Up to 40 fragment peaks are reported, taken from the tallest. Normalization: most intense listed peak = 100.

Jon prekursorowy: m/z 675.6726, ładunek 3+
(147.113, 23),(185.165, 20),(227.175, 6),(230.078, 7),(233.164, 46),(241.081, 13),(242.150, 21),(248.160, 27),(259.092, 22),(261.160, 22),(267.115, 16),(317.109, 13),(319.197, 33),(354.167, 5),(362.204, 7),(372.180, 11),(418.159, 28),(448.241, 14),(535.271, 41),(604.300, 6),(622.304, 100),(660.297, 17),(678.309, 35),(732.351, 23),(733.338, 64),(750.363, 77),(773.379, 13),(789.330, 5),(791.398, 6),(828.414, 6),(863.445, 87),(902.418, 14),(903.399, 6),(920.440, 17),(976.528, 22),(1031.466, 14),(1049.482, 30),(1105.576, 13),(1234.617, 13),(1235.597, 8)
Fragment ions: y(1) +K 147.11 | y(2) +T 248.16 | y(3) +A 319.20 | y(4) +E 448.24 | y(5) +S 535.27 | y(6) +S 622.30 | y(7) +Q 750.36 | y(8) +L 863.45 | y(9) +I 976.53 | y(10) +E 1105.58 | y(11) +E 1234.62 | b(2) +IF 261.16 | b(3) +T 362.20 | b(6) +SND 678.31 | b(7) +I 791.40 | b(8) +E 920.44 | b(9) +E 1049.48 | y(6)-H2O 604.30 | y(7)-H2O 732.35 | y(7)-NH3 733.34 | b(6)-H2O 660.30 | b(7)-H2O 773.38 | b(8)-H2O 902.42 | b(8)-NH3 903.40 | b(9)-H2O 1031.47 | a(2) 233.16 | IL internal 227.18 | ND internal 230.08 | EE-H2O internal 241.08 | LQ internal 242.15 | EE internal 259.09 | SND internal 317.11 | IEE-H2O internal 354.17 | IEE internal 372.18 | TSND internal 418.16
ID: IFTSNDIEEILQSSEATK
P(correct): 99%
Competing matches: -
Modifications: none
Elemental formula: C87H141N21O34
Calculated monoisotopic mass: 2023.9950 Da
Explained intensity: 94%
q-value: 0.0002
Order taken from the database: I1-F2, S4-D6

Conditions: The sample was digested using trypsin.